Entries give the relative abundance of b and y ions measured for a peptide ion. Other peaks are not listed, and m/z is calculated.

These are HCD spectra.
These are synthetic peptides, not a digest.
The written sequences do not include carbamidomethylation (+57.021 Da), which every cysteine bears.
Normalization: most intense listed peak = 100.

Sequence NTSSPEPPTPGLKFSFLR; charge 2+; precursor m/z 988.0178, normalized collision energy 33
175.119 4 y1+
216.098 17 b2+
303.130 2 b3+
390.162 3 b4+
435.271 1 y3+
487.215 1 b5+
532.816 7 y9++
583.340 2 y10++
616.257 2 b6+
631.866 5 y11++
669.372 4 y5+
680.393 100 y12++
793.440 7 y14++
797.467 3 y6+
836.956 3 y15++
880.473 2 y16++
910.551 1 y7+
911.411 1 b9+
930.996 1 y17++
967.572 1 y8+
1064.625 21 y9+
1165.673 3 y10+
1262.726 12 y11+
1359.778 40 y12+
1488.821 3 y13+
1585.874 15 y14+
1672.906 2 y15+
1759.938 1 y16+

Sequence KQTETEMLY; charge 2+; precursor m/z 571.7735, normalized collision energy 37
182.081 100 y1+
257.161 11 b2+
295.165 26 y2+
358.208 6 b3+
487.251 11 b4+
588.299 11 b5+
717.341 71 b6+
848.382 44 b7+
961.466 7 b8+

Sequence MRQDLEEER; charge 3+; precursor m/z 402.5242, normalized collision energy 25
175.119 67 y1+
266.121 27 b4++
288.149 5 b2+
304.162 24 y2+
322.663 4 b5++
387.184 2 b6++
416.207 7 b3+
433.204 66 y3+
531.234 100 b4+
537.762 15 y8++
562.247 76 y4+
644.318 28 b5+
675.331 3 y5+
773.361 4 b6+